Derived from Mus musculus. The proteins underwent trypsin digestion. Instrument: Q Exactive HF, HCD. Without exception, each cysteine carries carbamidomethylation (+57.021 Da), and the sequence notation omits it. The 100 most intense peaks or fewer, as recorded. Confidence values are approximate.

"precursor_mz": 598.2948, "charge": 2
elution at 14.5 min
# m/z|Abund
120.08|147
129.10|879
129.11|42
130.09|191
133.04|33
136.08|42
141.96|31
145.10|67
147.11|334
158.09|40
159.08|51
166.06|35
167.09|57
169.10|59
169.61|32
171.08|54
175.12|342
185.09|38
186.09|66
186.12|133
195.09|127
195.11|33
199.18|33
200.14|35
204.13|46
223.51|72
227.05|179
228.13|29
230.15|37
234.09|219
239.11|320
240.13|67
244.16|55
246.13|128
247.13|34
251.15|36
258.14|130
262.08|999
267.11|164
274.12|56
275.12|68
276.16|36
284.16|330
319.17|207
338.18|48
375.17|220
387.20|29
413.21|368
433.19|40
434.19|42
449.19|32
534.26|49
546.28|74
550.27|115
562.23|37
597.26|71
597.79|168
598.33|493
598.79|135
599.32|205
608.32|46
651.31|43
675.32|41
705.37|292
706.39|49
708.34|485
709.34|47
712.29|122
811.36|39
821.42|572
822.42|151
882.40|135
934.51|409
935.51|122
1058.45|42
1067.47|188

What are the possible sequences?
TCILGTHHEK [0.99]

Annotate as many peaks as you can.
b2 262.08, y1-18 129.10, y7 821.42, y6 708.34, y8 934.51, y3 413.21, y1 147.11, internal TH 239.11, b3 375.17, a2 234.09, y1-17 130.09, internal HE 267.11, y7 isotope 822.42, y2-18 258.14, internal CI-28 246.13, y8 isotope 935.51, y4 550.27, internal HH 275.12, internal CI 274.12, internal GT 159.08, y6 isotope 709.34, y5 651.31, internal GTHH 433.19, y2 276.16, internal HH-28 247.13, Imm-C(cam) 133.04

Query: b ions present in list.
b2 and b3.

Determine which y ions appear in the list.
y1, y2, y3, y4, y5, y6, y7 and y8.

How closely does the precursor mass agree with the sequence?
Theory gives m/z 598.2980; the error is then -5.4 ppm.